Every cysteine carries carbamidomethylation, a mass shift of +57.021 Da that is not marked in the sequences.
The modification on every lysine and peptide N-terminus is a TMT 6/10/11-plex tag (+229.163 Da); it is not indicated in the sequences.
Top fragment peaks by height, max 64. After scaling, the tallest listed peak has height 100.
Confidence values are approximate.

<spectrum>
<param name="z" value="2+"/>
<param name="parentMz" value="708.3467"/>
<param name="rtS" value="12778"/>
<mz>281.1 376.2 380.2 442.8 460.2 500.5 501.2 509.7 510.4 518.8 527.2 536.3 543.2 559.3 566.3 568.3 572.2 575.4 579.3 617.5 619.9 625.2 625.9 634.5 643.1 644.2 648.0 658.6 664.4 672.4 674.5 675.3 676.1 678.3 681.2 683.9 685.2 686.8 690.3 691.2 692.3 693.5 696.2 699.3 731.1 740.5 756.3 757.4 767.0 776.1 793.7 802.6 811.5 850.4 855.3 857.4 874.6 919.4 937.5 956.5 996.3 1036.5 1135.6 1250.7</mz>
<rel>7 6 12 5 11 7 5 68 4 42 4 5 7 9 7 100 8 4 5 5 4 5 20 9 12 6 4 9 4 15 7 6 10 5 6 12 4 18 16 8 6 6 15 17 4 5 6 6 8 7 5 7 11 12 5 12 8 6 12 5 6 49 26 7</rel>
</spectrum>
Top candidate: TEDQFSVVDF (confident)
Modifications: only the fixed ones; Error: -2.2 ppm; Bond coverage: 7 of 9; Protein: Inter-alpha-trypsin inhibitor heavy chain 2 (Itih2, A0A8I5ZVC4); Residues: 346-355; Taxon: Rattus norvegicus; Specificity: one end was not made by the enzyme; Order not shown by the fragments: T1-E2, Q4-F5
Peak annotations: 1036.5 [b7] | 1135.6 [b8] | 699.3 [parent-H2O(2+)] | 380.2 [y3] | 937.5 [b6] | 850.4 [b5] | 460.2 [b2] | 566.3 [y5] | 281.1 [y2] | 1250.7 [b9] | 919.4 [b6-H2O] | 956.5 [y8] | 575.4 [b3]

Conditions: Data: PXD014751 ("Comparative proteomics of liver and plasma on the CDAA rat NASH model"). organism=Rattus norvegicus. The sample: strain: Han Wistar (RjHan:WI); time: 12 weeks on diet; diet: CDAA and CSAA animals mixed in one TMT plex. The protease used was trypsin. How were the spectra acquired? On Orbitrap Fusion Lumos, using CID. Expect fragment mass errors of up to 0.5 m/z.